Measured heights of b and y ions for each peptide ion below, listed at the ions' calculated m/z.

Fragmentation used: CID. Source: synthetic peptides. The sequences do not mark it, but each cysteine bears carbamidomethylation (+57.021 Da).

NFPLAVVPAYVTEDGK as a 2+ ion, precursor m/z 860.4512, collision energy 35
262.119 ... 0.9 b2 | 319.161 ... 1.1 y3 | 359.171 ... 3.1 b3 | 448.204 ... 1.4 y4 | 472.255 ... 3.3 b4
490.240 ... 0.4 y9++ | 543.293 ... 8.4 b5 | 549.251 ... 3.3 y5 | 589.309 ... 2.3 y11++ | 642.361 ... 14.7 b6
648.320 ... 3.9 y6 | 681.369 ... 1.9 y13++ | 729.896 ... 100.0 y14++ | 741.429 ... 23.6 b7 | 803.430 ... 14.9 y15++
811.383 ... 4.2 y7 | 838.482 ... 15.6 b8 | 882.420 ... 0.6 y8 | 909.519 ... 2.1 b9 | 979.473 ... 49.8 y9
1072.583 ... 1.7 b10 | 1078.542 ... 26.9 y10 | 1171.651 ... 2.3 b11 | 1177.610 ... 14.9 y11 | 1248.647 ... 8.1 y12
1272.699 ... 1.2 b12 | 1361.731 ... 1.9 y13 | 1401.741 ... 1.4 b13 | 1458.784 ... 7.0 y14 | 1516.768 ... 0.8 b14
1573.790 ... 4.6 b15

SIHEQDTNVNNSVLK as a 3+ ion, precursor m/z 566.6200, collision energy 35
169.595 ... 0.2 b3++ | 201.123 ... 0.6 b2 | 234.116 ... 0.2 b4++ | 260.197 ... 6.9 y2 | 280.674 ... 0.2 y5++
298.145 ... 0.8 b5++ | 337.695 ... 6.3 y6++ | 338.182 ... 6.3 b3 | 355.659 ... 2.1 b6++ | 359.265 ... 2.1 y3
387.229 ... 12.6 y7++ | 406.183 ... 10.9 b7++ | 444.251 ... 8.4 y8++ | 446.297 ... 11.9 y4 | 463.204 ... 19.8 b8++
467.225 ... 2.1 b4 | 494.775 ... 14.6 y9++ | 512.738 ... 48.6 b9++ | 552.288 ... 7.7 y10++ | 560.340 ... 16.2 y5
569.760 ... 0.2 b10++ | 595.283 ... 3.2 b5 | 616.318 ... 0.8 y11++ | 626.781 ... 4.8 b11++ | 670.297 ... 3.1 b12++
674.383 ... 100.0 y6 | 680.839 ... 1.0 y12++ | 710.310 ... 10.4 b6 | 719.831 ... 8.7 b13++ | 749.368 ... 2.8 y13++
773.452 ... 20.7 y7 | 776.374 ... 15.5 b14++ | 805.910 ... 0.5 y14++ | 811.358 ... 7.5 b7 | 887.495 ... 11.4 y8
925.401 ... 19.5 b8 | 988.542 ... 0.4 y9 | 1024.469 ... 2.1 b9 | 1103.569 ... 0.2 y10 | 1138.512 ... 0.1 b10
1360.670 ... 0.1 y12 | 1438.656 ... 0.1 b13

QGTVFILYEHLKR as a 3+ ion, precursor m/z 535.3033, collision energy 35
152.111 ... 0.1 y2++ | 175.119 ... 8.8 y1 | 186.087 ... 0.9 b2 | 208.653 ... 0.6 y3++ | 277.182 ... 15.7 y4++
287.135 ... 1.0 b3 | 303.214 ... 6.2 y2 | 341.703 ... 25.0 y5++ | 386.203 ... 0.7 b4 | 416.298 ... 10.1 y3
423.235 ... 39.3 y6++ | 479.777 ... 73.4 y7++ | 533.272 ... 0.2 b5 | 536.319 ... 6.6 y8++ | 553.357 ... 18.5 y4
609.853 ... 100.0 y9++ | 646.356 ... 1.0 b6 | 651.348 ... 1.3 b11++ | 659.388 ... 17.4 y10++ | 682.399 ... 13.6 y5
709.911 ... 32.8 y11++ | 715.396 ... 4.7 b12++ | 738.422 ... 9.7 y12++ | 759.440 ... 1.4 b7 | 845.463 ... 22.6 y6
922.503 ... 0.5 b8 | 958.547 ... 4.1 y7 | 1051.546 ... 0.2 b9 | 1071.631 ... 0.2 y8 | 1188.605 ... 0.1 b10
1218.699 ... 0.1 y9

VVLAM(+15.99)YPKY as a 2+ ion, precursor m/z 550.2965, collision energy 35
182.081 ... 1.6 y1 | 199.144 ... 21.7 b2 | 285.650 ... 0.1 y4++ | 310.176 ... 3.6 y2 | 312.228 ... 7.5 b3
359.167 ... 0.8 y5++ | 383.265 ... 3.0 b4 | 394.686 ... 0.2 y6++ | 407.229 ... 10.5 y3 | 451.228 ... 49.8 y7++
459.760 ... 2.5 b8++ | 500.762 ... 4.4 y8++ | 530.301 ... 5.8 b5 | 570.292 ... 9.4 y4 | 693.364 ... 8.8 b6
717.328 ... 12.2 y5 | 788.365 ... 25.9 y6 | 790.417 ... 3.7 b7 | 901.449 ... 100.0 y7 | 918.512 ... 3.9 b8
1000.517 ... 2.3 y8

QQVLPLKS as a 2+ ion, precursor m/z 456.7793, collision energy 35
234.145 ... 2.5 y2 | 257.124 ... 2.5 b2 | 279.186 ... 0.1 y5++ | 347.229 ... 1.4 y3 | 356.193 ... 2.2 b3
392.750 ... 0.7 y7++ | 404.258 ... 3.5 b7++ | 444.282 ... 100.0 y4 | 469.277 ... 2.2 b4 | 557.366 ... 9.1 y5
566.330 ... 0.3 b5 | 656.434 ... 6.8 y6 | 679.414 ... 5.5 b6 | 784.493 ... 0.3 y7 | 807.509 ... 0.1 b7